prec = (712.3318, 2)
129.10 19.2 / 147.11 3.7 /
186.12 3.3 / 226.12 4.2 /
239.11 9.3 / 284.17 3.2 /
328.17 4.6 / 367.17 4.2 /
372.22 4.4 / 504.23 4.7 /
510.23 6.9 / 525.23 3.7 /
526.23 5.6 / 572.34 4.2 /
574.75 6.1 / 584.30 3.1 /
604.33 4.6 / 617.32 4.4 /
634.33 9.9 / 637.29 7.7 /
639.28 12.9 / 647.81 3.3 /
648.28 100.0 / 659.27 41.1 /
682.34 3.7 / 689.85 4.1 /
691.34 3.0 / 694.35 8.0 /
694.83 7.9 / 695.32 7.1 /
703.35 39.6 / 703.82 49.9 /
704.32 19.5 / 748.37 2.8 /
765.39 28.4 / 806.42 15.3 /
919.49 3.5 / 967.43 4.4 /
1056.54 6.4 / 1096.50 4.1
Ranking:
#1 GNRESDGFREEK [firm]
Theoretical neutral mass: 1422.6488 Da; Error: +0.2 ppm; Share of listed intensity explained: 40%; Cleavages seen: 6 of 11; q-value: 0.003; Protein match: Bcl-2-associated transcription factor 1 (Bclaf1, Q8K019); Residues: 444-455; Taxon: Mus musculus; Precursor neutral mass: 1422.649 Da; Residues the ladder does not order: G1-R3, S5-D6, G7-R9
Peaks accounted for: 147.11 is y1, 765.39 is y6, 967.43 is y8, 1096.50 is y9, 328.17 is b3, 659.27 is b6, 510.23 is b9^2, 574.75 is b10^2, 639.28 is b11^2, 129.10 is y1-H2O, 691.34 is y5-NH3, 748.37 is y6-NH3, 526.23 is b5-H2O, 703.82 is precursor-NH3^2

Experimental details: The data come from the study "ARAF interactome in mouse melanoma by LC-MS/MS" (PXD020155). Sample from Mus musculus. Sample details: strain: NRAS-mutated mouse melanoma cells; material: cultured melanoma cells; medium: HAM F-12 with 10% fetal bovine serum; extract: anti-ARAF immunoprecipitation, on-bead tryptic digest. Cleaved with trypsin. Tandem mass spectra were obtained on Q Exactive HF-X by means of HCD fragmentation.